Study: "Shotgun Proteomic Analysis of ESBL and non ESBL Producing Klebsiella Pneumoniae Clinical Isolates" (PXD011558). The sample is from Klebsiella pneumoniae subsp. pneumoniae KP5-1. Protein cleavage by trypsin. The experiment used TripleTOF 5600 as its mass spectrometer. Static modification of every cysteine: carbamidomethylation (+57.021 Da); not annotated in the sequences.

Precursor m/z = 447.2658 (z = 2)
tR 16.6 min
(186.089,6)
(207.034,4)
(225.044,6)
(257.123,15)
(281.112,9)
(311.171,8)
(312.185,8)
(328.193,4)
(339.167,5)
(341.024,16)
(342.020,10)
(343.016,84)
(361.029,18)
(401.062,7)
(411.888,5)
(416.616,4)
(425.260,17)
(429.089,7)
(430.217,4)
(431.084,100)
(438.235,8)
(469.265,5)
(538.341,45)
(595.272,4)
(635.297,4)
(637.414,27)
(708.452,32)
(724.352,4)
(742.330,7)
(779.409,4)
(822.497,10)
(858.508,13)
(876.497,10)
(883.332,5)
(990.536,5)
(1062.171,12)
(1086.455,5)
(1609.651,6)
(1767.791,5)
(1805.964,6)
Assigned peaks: 312.185 [y(2)], 425.260 [y(3)], 538.341 [y(4)], 637.414 [y(5)], 708.452 [y(6)], 822.497 [y(7)], 186.089 [b(2)], 257.123 [b(3)], 469.265 [b(5)], 339.167 [b(4)-NH3]
Suggested sequence: ANAVLLHR - almost certain, 99%
Elemental formula: C39H68N14O10
Calculated mass: 892.5243 Da
Error: -8.1 ppm
Matched intensity: 31%
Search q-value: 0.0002
Protein's organism: Klebsiella pneumoniae
Measured neutral mass: 892.517 Da
Residues the ladder does not order: H7-R8